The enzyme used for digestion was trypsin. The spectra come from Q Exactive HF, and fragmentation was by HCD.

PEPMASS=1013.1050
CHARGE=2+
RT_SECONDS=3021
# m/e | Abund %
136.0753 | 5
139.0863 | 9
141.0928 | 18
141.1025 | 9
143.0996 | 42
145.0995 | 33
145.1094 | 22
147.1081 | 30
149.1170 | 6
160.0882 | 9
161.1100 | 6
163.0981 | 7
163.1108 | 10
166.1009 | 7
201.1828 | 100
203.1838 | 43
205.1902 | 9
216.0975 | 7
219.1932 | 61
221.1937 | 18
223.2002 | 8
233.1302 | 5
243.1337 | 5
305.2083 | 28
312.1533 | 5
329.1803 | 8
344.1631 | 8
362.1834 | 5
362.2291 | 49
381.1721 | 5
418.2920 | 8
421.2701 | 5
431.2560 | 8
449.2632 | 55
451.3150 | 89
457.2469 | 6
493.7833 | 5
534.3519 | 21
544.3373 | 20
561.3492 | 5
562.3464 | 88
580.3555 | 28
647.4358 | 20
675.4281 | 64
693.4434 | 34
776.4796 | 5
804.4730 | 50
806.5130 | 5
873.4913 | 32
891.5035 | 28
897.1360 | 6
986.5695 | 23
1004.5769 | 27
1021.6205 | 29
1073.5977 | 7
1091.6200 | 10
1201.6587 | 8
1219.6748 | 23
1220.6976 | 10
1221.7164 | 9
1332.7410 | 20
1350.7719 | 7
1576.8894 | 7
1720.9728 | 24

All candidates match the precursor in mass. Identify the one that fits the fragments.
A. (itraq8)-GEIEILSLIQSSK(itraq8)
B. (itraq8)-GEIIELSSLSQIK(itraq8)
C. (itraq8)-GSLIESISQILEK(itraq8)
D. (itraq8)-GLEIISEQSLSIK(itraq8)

Chosen: C ((itraq8)-GSLIESISQILEK(itraq8)). b and y ions matched: 2 for A, 2 for B, 17 for C and 2 for D.

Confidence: secure
Peak annotations:
SQ internal: 216.0975
IE internal: 243.1337
intact tag: 305.2083
ISQ internal: 329.1803
b1: 362.2291
a2: 421.2701
b2-H2O: 431.2560
b2: 449.2632
y1: 451.3150
a3: 534.3519
b3-H2O: 544.3373
b3: 562.3464
y2: 580.3555
a4: 647.4358
b4: 675.4281
y3: 693.4434
a5: 776.4796
b5: 804.4730
y4: 806.5130
b6-H2O: 873.4913
b6: 891.5035
b7-H2O: 986.5695
b7: 1004.5769
y6: 1021.6205
b8-H2O: 1073.5977
b8: 1091.6200
b9-H2O: 1201.6587
b9: 1219.6748
y8: 1221.7164
b10: 1332.7410
y9: 1350.7719